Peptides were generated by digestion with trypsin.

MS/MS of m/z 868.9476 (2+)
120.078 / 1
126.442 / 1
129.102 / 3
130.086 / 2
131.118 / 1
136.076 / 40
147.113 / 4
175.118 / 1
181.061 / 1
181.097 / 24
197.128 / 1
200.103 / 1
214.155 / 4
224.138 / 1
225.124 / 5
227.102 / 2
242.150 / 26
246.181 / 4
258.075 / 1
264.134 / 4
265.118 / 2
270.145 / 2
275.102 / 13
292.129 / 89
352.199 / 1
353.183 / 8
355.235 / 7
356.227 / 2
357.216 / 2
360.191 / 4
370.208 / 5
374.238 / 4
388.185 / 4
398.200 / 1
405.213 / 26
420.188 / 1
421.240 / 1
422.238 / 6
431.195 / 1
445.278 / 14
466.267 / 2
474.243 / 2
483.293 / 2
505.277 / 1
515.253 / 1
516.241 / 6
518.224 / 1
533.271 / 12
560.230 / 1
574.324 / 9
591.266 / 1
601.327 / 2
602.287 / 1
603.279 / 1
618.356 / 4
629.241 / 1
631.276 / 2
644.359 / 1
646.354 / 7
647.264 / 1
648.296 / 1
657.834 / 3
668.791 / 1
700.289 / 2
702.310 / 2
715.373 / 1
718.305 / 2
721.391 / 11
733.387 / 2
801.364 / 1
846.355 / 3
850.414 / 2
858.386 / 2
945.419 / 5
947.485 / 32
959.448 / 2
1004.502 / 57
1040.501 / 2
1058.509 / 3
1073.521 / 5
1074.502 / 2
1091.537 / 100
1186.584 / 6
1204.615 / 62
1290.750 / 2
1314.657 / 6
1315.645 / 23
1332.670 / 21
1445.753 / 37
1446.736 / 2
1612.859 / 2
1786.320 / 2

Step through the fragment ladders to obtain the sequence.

The precursor's neutral mass is 1735.881 Da, given m/z 868.9476 and charge 2+.

Start at 19.018 (water plus a proton) and follow the y series from the C-terminus:
y1 147.113: +128.095 = K
y2 246.181: +99.068 = V
y3 374.238: +128.057 = Q
y4 445.278: +71.040 = A
y5 574.324: +129.046 = E
y6 721.391: +147.067 = F
y7 850.414: +129.023 = E
y8 947.485: +97.071 = P
y9 1004.502: +57.017 = G
y10 1091.537: +87.035 = S
y11 1204.615: +113.078 = L/I
y12 1332.670: +128.055 = Q
y13 1445.753: +113.083 = L/I
From the final y ion to the whole peptide (MH+): 291.13 = a gap that could be Q + Y

b series, N-terminal residue first, counted from a proton (1.007):
b2 292.129: +291.122 = a gap that could be Q + Y
b3 405.213: +113.084 = L/I
b4 533.271: +128.058 = Q
b5 646.354: +113.083 = L/I
b6 733.387: +87.033 = S

From these steps alone: <291.122>LQLSGPEFEAQVK. L stands for leucine or isoleucine, which have the same mass.

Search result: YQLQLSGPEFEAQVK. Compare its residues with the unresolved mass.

- YQ: calculated 291.122, observed 291.122
Whole peptide: calculated 1735.878 Da, measured 1735.881.

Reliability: 0.99
Peaks accounted for: 120.078 (immonium F), 129.102 (y1-H2O), 130.086 (y1-NH3), 136.076 (immonium Y), 147.113 (y1), 200.103 (int AQ), 214.155 (int QL-CO), 227.102 (int PE), 242.150 (int QL), 246.181 (y2), 264.134 (a2), 275.102 (b2-NH3), 292.129 (b2), 355.235 (int LQL), 356.227 (y3-H2O), 357.216 (y3-NH3), 370.208 (int QLQ), 374.238 (y3), 388.185 (b3-NH3), 405.213 (b3), 431.195 (int GPEF), 445.278 (y4), 474.243 (y8^2+), 483.293 (int QLQL), 505.277 (a4), 515.253 (b4-H2O), 516.241 (b4-NH3), 533.271 (b4), 574.324 (y5), 618.356 (a5), 646.354 (b5), 657.834 (y12-H2O^2+), 702.310 (int PEFEAQ), 715.373 (b6-H2O), 721.391 (y6), 733.387 (b6), 850.414 (y7), 947.485 (y8), 1004.502 (y9), 1073.521 (y10-H2O), 1074.502 (y10-NH3), 1091.537 (y10), 1204.615 (y11), 1314.657 (y12-H2O), 1315.645 (y12-NH3), 1332.670 (y12), 1445.753 (y13)